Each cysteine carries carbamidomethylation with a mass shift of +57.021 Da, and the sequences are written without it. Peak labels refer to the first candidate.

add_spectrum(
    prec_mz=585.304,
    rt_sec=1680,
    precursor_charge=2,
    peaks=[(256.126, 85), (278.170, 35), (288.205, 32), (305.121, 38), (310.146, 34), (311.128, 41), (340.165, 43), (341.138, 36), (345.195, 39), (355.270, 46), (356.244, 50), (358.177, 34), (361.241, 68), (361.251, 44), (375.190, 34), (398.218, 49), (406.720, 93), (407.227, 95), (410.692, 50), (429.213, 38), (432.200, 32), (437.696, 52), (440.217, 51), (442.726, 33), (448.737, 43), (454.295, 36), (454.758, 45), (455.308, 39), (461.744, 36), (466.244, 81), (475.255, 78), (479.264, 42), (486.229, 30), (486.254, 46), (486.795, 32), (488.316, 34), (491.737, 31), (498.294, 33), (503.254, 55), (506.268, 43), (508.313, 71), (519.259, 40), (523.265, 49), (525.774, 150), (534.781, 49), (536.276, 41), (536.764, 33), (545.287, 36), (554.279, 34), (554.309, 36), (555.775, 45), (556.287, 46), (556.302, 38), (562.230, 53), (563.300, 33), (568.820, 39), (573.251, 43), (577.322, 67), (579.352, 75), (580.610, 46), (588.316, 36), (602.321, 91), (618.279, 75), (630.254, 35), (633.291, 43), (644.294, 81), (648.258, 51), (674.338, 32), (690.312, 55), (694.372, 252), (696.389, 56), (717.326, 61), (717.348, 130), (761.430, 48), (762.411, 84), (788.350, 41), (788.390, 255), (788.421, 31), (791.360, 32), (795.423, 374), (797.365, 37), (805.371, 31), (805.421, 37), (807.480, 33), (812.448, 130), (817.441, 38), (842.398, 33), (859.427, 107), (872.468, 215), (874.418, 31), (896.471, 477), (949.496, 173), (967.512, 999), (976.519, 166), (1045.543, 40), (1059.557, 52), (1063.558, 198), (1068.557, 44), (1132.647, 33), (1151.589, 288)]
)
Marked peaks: 361.241 y3, 508.313 y4, 579.352 y5, 694.372 y6, 795.423 y7, 398.218 y7²⁺, 896.471 y8, 448.737 y8²⁺, 967.512 y9, 1068.557 y10, 534.781 y10²⁺, 375.190 b4, 949.496 y9-H2O, 475.255 y9-H2O²⁺, 525.774 y10-H2O²⁺, 256.126 b3-H2O, 573.251 b6-H2O, 644.294 b7-H2O, 791.360 b8-H2O
First choice: TTATTDAFTLK - firm
Modified residues: none; Calculated monoisotopic mass: 1168.5976 Da; Cleavages seen: 8 of 10; From protein: C4-dicarboxylate transport protein (CCNA_00264, A0A0H3C369); Neutral mass: 1168.593 Da; Residues the ladder does not order: T9-K11

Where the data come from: The origin of the sample is Caulobacter vibrioides NA1000. Recorded for this sample: strain: NA1000; medium: PYE. Proteolytic enzyme: trypsin. MS used: timsTOF Pro.